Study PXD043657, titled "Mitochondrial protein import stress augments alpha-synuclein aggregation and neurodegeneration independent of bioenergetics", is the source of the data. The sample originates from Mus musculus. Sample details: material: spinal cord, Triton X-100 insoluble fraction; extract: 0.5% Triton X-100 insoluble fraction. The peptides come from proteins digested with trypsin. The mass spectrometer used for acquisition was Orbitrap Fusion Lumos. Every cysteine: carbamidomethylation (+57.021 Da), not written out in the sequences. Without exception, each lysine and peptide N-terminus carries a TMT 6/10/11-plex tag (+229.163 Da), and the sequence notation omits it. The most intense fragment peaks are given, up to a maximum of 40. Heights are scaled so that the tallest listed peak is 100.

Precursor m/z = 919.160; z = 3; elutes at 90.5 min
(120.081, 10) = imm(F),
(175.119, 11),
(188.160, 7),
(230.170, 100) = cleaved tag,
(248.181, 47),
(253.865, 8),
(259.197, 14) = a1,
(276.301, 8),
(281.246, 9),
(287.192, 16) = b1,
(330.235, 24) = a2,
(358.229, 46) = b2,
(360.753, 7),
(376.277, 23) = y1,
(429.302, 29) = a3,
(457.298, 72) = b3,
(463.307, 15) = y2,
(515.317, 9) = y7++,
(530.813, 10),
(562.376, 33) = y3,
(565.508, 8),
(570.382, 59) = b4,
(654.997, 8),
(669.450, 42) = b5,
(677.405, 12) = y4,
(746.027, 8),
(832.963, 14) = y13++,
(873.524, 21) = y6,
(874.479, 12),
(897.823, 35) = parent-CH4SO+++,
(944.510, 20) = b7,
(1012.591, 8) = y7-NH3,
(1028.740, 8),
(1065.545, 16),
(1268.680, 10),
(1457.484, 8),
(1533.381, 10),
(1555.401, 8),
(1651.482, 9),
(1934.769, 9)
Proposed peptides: {"GAVLVCDM[+15.9949]SSNFLSRPVDVSK": "very strong, 99%"}
Monoisotopic mass: 2754.4450 Da; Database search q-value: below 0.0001; Taxon: Mus musculus; Stretches of unproven order: C6-D7, S9-S14, P16-V17